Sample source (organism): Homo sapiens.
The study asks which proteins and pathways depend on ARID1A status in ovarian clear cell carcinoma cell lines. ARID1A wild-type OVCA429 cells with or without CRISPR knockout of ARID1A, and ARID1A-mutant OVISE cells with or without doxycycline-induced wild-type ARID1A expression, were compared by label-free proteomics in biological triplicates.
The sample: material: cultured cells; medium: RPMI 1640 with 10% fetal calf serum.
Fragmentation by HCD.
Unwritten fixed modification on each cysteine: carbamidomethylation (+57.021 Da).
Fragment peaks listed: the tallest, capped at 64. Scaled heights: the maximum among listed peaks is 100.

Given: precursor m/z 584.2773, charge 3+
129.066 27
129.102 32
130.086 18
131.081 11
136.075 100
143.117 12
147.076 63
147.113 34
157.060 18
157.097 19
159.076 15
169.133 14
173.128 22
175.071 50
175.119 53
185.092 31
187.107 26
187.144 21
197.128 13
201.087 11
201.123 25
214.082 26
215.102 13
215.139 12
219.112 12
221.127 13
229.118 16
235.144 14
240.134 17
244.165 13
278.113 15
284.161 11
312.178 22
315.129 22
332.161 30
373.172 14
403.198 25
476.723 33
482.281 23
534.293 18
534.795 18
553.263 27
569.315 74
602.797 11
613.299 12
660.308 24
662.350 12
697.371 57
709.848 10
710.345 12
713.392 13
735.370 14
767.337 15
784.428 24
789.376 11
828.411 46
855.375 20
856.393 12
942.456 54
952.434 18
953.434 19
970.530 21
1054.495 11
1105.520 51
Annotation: y1+ 175.119 | y2+ 312.178 | y4+ 482.281 | y5+ 569.315 | y6+ 697.371 | y7+ 828.411 | y8+ 942.456 | y9+ 1105.520 | y9++ 553.263 | y10++ 602.797 | y11++ 660.308 | y12++ 709.848 | b2+ 175.071 | b2-H2O+ 157.060 | b3-H2O+ 214.082 | b4-H2O+ 315.129 | a2+ 147.076 | int GT-CO 131.081 | int GT 159.076 | int TV-CO 173.128 | int VD-CO 187.107 | int TV 201.123 | int VD 215.102 | int YN 278.113 | int GTVD 373.172 | immonium Y 136.075 | y12++ M+1 710.345
Match: SSGTVDVYNMQSGIHR
Reliability: 99%
PTMs: none; Calculated monoisotopic mass: 1749.8104 Da; Precursor mass error: -0.2 ppm; Intensity explained: 57%; Cleavages seen: 12 of 15; From protein: WD repeat-containing protein 36 (WDR36, Q8NI36); Species: Homo sapiens; Measured neutral mass: 1749.810 Da